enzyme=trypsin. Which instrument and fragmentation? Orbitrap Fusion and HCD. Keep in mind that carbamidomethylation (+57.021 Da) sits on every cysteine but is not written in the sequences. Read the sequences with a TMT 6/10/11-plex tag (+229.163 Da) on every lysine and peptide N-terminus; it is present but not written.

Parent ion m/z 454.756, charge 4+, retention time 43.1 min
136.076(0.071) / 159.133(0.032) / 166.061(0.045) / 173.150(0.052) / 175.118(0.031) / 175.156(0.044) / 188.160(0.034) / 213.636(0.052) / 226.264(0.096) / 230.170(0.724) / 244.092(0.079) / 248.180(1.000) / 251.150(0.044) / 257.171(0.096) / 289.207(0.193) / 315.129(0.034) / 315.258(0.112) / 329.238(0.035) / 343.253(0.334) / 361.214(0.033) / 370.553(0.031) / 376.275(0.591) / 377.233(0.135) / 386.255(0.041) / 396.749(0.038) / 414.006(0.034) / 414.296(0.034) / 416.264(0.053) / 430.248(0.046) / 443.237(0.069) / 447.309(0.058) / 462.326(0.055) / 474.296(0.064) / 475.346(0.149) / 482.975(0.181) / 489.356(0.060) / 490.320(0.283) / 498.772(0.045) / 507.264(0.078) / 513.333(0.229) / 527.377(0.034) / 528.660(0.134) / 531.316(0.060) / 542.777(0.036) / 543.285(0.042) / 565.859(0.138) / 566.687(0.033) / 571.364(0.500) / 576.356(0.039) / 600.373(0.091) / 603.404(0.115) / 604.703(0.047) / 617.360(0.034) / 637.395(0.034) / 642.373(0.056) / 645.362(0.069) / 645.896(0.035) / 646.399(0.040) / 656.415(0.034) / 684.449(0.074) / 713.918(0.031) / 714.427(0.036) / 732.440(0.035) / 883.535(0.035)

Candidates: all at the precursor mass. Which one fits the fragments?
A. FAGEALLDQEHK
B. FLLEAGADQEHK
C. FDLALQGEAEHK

B; FLLEAGADQEHK.

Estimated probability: 99%
Labelled peaks: 230.170 -> cleaved tag, 244.092 -> int GAD, 257.171 -> y2^2+, 315.129 -> int ADQ, 376.275 -> y1, 377.233 -> b1, 443.237 -> y5^2+, 462.326 -> a2, 490.320 -> b2, 507.264 -> y7^2+, 513.333 -> y2, 542.777 -> y8^2+, 603.404 -> b3, 642.373 -> y3, 714.427 -> b4-18, 732.440 -> b4